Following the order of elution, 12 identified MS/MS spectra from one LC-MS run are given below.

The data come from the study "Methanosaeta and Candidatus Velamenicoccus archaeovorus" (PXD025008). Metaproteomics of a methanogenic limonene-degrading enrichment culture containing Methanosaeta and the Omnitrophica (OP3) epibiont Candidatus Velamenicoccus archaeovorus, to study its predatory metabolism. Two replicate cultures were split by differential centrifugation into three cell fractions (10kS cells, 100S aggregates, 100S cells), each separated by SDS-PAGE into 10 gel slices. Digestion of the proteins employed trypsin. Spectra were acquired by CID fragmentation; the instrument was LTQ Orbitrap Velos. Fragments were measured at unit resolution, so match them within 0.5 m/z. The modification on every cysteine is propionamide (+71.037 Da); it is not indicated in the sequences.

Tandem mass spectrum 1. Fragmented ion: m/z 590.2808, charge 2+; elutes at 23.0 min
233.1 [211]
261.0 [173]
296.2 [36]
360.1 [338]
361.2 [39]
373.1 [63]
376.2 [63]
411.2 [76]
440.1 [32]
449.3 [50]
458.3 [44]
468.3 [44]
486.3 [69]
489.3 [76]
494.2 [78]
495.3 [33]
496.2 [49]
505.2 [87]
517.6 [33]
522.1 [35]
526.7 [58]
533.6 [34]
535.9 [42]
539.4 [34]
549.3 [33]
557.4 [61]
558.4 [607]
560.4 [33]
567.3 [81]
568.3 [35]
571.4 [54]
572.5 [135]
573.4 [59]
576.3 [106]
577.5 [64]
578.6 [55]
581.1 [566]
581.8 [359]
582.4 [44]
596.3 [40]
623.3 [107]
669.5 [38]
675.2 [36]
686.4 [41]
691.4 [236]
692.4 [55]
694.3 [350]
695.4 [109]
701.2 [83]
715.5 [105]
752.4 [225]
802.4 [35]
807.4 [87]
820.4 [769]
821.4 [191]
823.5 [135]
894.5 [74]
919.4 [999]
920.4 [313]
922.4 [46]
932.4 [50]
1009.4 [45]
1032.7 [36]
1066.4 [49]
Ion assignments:
y4 376.2
y5 +E 505.2
y6 +A 576.3
y7 +D 691.4
y8 +E 820.4
y9 +V 919.4
b2 +M[Oxidation]I 261.0
b3 +V 360.1
b4 +E 489.3
b6 +DA 675.2
b9 +EGA 932.4
y8-H2O 802.4
a2 233.1
p-H2O^2 581.1
b3 M+1 361.2
y7 M+1 692.4
y8 M+1 821.4
y9 M+1 920.4
Matches: {"M[Oxidation]IVEDAEGATK": "confident"}
PTMs: oxidation on M1

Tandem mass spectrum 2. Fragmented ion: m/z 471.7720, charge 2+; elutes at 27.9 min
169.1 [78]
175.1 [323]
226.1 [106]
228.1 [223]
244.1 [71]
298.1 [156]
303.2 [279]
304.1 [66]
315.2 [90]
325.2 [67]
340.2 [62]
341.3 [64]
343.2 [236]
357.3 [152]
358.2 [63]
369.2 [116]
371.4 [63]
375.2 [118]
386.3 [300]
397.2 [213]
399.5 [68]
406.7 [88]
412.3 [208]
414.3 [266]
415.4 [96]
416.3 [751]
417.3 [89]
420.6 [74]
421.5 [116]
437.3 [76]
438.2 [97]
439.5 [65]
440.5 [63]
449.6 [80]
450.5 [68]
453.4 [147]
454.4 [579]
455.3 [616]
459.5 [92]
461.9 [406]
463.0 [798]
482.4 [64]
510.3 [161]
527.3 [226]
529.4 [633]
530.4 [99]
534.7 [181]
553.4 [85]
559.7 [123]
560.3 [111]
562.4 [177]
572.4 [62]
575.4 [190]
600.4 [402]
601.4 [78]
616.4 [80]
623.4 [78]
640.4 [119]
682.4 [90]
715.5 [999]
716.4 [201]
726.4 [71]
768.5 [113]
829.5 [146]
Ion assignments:
y1 +R 175.1
y2 +Q 303.2
y3 +I 416.3
y4 +L 529.4
y5 +A 600.4
y6 +D 715.5
y7 +N 829.5
b2 +LN 228.1
b3 +D 343.2
b4 +A 414.3
b5 +L 527.3
b6 +I 640.4
b7 +Q 768.5
b3-H2O 325.2
b4-NH3 397.2
b5-NH3 510.3
b6-NH3 623.4
a3 315.2
p-H2O^2 463.0
y3 M+1 417.3
y4 M+1 530.4
y5 M+1 601.4
y6 M+1 716.4
Matches: {"LNDALIQR": "confident"}
PTMs: none

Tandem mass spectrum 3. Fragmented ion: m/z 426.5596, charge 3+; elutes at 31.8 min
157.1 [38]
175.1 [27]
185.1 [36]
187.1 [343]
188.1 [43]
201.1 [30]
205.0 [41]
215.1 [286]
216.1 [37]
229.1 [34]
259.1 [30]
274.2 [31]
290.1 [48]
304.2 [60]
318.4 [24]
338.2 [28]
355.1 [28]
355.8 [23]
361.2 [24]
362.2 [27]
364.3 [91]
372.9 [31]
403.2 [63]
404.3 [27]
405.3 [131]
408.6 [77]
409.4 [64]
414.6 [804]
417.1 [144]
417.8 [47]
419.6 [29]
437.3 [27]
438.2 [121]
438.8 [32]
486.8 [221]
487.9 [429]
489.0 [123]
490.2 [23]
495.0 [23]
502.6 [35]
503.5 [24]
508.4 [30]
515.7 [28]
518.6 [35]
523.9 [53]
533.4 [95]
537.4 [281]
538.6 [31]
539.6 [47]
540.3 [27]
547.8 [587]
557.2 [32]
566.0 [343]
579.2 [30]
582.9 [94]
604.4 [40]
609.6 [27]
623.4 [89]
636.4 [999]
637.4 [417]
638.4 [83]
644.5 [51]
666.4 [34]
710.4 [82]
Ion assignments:
y1 +R 175.1
y2 +D 290.1
y3 +D 405.3
y7^2 438.2
y8^2 +V 487.9
y9^2 +V 537.4
y10^2 +G 566.0
b2 +FG 205.0
b3 +V 304.2
b4 +V 403.2
b2-H2O 187.1
Matches: {"FGVVSINRDDR": "fairly confident", "KLWESTQMVR": "doubtful"}
PTMs: none

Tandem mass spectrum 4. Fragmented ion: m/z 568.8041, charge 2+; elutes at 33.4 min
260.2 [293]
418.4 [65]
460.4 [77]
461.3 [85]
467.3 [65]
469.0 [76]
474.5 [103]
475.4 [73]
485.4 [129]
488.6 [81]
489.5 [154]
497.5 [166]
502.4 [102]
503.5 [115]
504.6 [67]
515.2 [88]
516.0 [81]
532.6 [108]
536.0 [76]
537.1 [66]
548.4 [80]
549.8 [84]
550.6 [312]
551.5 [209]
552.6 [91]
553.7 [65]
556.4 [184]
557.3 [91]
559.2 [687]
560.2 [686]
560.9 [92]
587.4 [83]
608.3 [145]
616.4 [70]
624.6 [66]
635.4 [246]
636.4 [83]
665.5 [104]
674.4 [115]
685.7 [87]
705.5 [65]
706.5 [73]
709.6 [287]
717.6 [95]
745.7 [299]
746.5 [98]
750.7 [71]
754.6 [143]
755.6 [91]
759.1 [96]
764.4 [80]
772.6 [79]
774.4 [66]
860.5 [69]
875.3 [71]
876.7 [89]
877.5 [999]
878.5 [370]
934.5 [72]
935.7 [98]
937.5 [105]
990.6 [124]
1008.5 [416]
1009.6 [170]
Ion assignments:
y5 635.4
y6 +E 764.4
y7 +L 877.5
y8 +M 1008.5
b4 502.4
b8 990.6
b2 or y2 260.2
y5 M+1 636.4
y7 M+1 878.5
y8 M+1 1009.6
Matches: {"KMLEPYDLK": "confident"}
PTMs: none

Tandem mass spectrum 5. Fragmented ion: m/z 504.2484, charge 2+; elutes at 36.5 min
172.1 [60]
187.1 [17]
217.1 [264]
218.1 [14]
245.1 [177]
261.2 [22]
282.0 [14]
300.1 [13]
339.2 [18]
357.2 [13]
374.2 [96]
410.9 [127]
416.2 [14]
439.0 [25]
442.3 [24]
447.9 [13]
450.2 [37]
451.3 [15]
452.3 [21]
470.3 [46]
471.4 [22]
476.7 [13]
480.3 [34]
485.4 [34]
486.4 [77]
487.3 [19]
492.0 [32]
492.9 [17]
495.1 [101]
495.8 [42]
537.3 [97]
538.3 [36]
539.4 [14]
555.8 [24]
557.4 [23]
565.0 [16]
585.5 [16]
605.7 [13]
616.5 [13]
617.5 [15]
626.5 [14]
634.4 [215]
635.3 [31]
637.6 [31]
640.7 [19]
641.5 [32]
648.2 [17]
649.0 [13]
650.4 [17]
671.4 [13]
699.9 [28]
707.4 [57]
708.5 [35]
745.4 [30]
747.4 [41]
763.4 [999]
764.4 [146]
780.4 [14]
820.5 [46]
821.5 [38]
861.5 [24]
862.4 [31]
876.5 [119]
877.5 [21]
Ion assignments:
y2 +NK 261.2
y5 +MEL 634.4
y6 +E 763.4
y7 +I 876.5
y7^2 439.0
b2 +MI 245.1
b6 747.4
b7 +N 861.5
y4-H2O 485.4
y6-H2O 745.4
a2 217.1
b3 or y3 374.2
p-H2O^2 495.1
y5 M+1 635.3
y6 M+1 764.4
y7 M+1 877.5
Matches: {"MIEMELNK": "confident"}
PTMs: none

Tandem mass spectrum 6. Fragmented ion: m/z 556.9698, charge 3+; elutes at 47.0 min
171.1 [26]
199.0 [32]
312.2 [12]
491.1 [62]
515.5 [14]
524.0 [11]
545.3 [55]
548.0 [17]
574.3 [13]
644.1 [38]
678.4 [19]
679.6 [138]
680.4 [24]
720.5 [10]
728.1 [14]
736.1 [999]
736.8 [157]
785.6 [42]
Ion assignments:
y6 678.4
y11^2 644.1
y12^2 +A 679.6
y13^2 +L 736.1
y13^3 491.1
y14^2 +V 785.6
b2 +VV 199.0
b3 +L 312.2
a2 171.1
Matches: {"VVLAQETHIPDFTAK": "fairly confident"}
PTMs: none

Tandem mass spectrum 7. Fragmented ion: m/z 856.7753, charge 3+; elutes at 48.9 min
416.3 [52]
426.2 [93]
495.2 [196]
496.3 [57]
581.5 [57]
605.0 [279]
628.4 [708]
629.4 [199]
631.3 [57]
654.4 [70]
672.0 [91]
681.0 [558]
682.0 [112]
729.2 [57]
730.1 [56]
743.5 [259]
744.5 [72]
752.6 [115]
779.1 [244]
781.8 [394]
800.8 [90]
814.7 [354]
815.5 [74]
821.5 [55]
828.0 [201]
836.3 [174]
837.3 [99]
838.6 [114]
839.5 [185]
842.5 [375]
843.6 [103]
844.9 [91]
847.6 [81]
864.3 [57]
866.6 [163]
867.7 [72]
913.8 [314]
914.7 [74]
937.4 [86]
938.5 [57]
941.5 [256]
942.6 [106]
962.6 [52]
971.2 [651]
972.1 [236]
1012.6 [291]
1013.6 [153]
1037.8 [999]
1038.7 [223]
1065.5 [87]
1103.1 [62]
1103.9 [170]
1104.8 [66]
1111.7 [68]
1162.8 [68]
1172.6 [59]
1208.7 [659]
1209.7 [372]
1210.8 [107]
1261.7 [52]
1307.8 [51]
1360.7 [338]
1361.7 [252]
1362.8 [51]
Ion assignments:
y3 +QLR 416.3
y5 +PD 628.4
y6 +D 743.5
y7 +V 842.5
y8 +V 941.5
y9 +A 1012.6
y10 +V 1111.7
y11 +P 1208.7
y11^2 605.0
y12 +V 1307.8
y12^2 654.4
y14^2 +PV 752.6
y19^2 1037.8
y20^2 +M 1103.1
y21^3 +H 781.8
b4 495.2
b7 +PED 836.3
b8 +T 937.4
b9 +K 1065.5
b11 +PV 1261.7
b11^2 631.3
b12 +V 1360.7
b12^2 681.0
b14^2 +PV 779.1
b15^2 +A 814.7
b17^2 +VV 913.8
b18^2 +D 971.2
b12-H2O^2 672.0
b4 M+1 496.3
y5 M+1 629.4
y6 M+1 744.5
b7 M+1 837.3
y7 M+1 843.6
b8 M+1 938.5
y8 M+1 942.6
y9 M+1 1013.6
y11 M+1 1209.7
b12 M+1 1361.7
Matches: {"PEHMPEDTKPVVPVAVVDPDQLR": "confident"}
PTMs: none

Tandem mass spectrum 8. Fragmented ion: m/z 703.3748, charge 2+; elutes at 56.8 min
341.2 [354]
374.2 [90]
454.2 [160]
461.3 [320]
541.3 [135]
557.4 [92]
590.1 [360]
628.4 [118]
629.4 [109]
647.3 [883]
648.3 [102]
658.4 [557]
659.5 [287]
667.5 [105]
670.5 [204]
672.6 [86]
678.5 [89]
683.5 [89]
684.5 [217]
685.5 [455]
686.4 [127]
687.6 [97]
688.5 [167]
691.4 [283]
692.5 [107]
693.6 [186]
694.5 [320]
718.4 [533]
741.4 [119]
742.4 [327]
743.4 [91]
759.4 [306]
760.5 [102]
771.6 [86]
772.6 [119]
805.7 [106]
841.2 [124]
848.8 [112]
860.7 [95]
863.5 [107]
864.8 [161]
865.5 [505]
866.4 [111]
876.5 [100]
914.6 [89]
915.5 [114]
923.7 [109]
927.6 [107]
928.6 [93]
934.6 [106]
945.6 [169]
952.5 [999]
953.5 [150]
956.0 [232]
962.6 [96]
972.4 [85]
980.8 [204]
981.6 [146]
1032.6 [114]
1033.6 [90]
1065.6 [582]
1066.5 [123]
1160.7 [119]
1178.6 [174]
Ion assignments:
y3 +QAR 374.2
y4 +S 461.3
y6 +GE 647.3
y7 +A 718.4
y8 +F 865.5
y9 +S 952.5
y10 +L 1065.6
y11 +L 1178.6
y11^2 590.1
b3 +NLL 341.2
b4 +L 454.2
b5 +S 541.3
b6 +F 688.5
b7 +A 759.4
b9 +GE 945.6
b10 +S 1032.6
b11 +Q 1160.7
b6-H2O 670.5
b7-H2O 741.4
b7-NH3 742.4
p-H2O^2 694.5
y6 M+1 648.3
b7-NH3 M+1 743.4
b7 M+1 760.5
y8 M+1 866.4
y9 M+1 953.5
b10 M+1 1033.6
y10 M+1 1066.5
Matches: {"NLLLSFAGESQAR": "confident"}
PTMs: none

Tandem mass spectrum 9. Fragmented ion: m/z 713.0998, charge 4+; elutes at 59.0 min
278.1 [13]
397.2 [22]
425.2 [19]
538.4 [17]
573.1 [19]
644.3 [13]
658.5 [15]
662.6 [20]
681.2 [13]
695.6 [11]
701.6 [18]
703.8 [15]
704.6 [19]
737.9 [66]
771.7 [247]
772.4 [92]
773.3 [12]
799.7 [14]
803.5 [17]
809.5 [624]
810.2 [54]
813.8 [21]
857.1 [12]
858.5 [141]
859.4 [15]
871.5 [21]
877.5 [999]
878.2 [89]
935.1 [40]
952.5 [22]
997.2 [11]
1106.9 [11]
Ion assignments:
y20^3 737.9
y21^3 +T 771.7
y22^3 +I 809.5
y23^3 +F 858.5
y24^3 +G 877.5
b3 +GYG 278.1
b4 +F 425.2
a4 397.2
Matches: {"GYGFITPESGKDVFVHYSAIQGEGYK": "fairly confident"}
PTMs: none

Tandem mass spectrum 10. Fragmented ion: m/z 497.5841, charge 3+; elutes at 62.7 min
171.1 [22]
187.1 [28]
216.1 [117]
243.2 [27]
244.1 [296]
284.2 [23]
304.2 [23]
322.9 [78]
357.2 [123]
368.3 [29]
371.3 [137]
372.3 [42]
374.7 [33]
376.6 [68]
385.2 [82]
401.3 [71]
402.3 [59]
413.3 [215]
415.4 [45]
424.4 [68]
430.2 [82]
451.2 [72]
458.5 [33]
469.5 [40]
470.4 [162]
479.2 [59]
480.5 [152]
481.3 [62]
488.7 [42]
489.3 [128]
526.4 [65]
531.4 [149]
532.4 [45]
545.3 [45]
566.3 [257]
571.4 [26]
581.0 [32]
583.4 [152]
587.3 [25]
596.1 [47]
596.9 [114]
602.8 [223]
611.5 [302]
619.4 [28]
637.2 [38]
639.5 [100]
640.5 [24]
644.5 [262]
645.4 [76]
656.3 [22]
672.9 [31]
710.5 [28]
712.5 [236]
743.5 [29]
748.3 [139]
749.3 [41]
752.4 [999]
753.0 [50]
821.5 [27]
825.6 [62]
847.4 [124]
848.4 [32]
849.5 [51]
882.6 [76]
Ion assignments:
y5 531.4
y6 +L 644.5
y6^2 322.9
y7 +V 743.5
b5 619.4
b6 +E 748.3
b7 +V 847.4
y4-NH3 385.2
y5 M+1 532.4
y6 M+1 645.4
b6 M+1 749.3
b7 M+1 848.4
Matches: {"YENPDEVLEAIAK": "fairly confident"}
PTMs: none

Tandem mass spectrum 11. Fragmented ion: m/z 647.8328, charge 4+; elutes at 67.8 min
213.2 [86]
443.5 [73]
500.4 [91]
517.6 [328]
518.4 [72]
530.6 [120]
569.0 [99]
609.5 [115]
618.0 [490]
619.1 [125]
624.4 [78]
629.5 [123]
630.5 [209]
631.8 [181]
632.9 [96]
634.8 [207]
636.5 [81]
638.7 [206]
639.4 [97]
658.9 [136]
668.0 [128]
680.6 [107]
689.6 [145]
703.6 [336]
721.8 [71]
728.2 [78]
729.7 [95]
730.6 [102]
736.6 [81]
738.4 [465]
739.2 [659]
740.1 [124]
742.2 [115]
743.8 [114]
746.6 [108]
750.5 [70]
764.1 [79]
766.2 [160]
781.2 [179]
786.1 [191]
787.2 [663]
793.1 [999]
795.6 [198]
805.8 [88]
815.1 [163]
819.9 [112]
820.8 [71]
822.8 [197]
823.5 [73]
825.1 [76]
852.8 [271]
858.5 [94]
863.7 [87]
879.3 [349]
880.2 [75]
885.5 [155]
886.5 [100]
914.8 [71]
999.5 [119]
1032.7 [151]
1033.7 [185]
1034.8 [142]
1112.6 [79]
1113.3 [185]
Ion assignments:
y7 738.4
y8 +F 885.5
y8^2 443.5
y9 +N 999.5
y9^2 500.4
y14^2 728.2
y23^3 793.1
b2 +VL 213.2
b13^2 668.0
b14^2 +A 703.6
b15^2 +A 739.2
b16^2 +L 795.6
b17^2 +N 852.8
b12-H2O^2 609.5
b13-H2O^2 658.9
y8 M+1 886.5
Matches: {"VLASGNLEHNVTVAALNFSSQAMSK": "fairly confident"}
PTMs: none

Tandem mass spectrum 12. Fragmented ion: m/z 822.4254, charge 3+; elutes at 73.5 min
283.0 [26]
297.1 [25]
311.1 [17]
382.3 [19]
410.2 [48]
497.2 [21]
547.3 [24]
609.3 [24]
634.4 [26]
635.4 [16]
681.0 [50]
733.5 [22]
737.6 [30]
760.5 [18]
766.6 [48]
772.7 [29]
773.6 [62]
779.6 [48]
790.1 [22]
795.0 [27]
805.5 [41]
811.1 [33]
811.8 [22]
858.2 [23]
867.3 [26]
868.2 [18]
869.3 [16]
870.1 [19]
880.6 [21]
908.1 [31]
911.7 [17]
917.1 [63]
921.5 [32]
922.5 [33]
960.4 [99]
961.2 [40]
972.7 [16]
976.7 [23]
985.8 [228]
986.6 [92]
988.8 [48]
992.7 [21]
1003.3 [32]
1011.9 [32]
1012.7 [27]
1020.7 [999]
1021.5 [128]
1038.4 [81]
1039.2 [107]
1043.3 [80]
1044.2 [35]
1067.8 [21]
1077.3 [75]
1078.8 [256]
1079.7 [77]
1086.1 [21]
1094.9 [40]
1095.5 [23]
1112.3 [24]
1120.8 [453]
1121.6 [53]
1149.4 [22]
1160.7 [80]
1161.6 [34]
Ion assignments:
y5 547.3
y6 +S 634.4
y7 +V 733.5
y9 +TS 921.5
y10 +A 992.7
b13^2 681.0
b14^2 +L 737.6
b19^2 960.4
b21^2 +GV 1038.4
Matches: {"DSKIPETM[Oxidation]NAISGLATSVSGVLMK": "fairly confident"}
PTMs: oxidation on M8